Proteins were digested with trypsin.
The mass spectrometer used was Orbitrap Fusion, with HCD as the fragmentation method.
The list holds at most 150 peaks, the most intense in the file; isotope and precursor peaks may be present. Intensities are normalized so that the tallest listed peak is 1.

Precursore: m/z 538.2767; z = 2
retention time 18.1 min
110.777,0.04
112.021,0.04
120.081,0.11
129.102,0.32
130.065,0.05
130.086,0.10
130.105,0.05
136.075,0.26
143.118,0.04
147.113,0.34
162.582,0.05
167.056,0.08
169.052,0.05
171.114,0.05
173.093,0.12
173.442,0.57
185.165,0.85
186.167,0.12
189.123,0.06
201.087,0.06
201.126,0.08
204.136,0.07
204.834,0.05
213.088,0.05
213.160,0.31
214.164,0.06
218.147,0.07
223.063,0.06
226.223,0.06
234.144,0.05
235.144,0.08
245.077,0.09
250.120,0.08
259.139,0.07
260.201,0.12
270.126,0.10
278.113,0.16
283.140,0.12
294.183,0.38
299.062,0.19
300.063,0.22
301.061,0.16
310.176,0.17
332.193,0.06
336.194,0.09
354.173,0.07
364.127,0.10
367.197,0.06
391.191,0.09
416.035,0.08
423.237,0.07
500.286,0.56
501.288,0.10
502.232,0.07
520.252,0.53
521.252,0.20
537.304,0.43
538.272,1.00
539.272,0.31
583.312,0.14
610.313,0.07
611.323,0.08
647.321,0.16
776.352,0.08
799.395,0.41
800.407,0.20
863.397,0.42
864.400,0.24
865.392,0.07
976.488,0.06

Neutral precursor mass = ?
In daltons, 1074.539, from (m/z − 1.00728) × 2.

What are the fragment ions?
147.113  y(1)
218.147  y(2)
332.193  y(3)
500.286  y(5)
647.321  y(6)
776.352  y(7)
863.397  y(8)
976.488  y(9)
213.160  b(2)
129.102  y(1)-H2O
130.086  y(1)-NH3
201.126  y(2)-NH3
799.395  y(8)-CH4SO
185.165  a(2)
538.272  parent++
283.140  internal PAN
130.105  y(1)-H2O isotope
186.167  a(2) isotope
214.164  b(2) isotope
501.288  y(5) isotope
864.400  y(8) isotope

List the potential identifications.
1. VLSEM[Oxidation]PANAK 0.99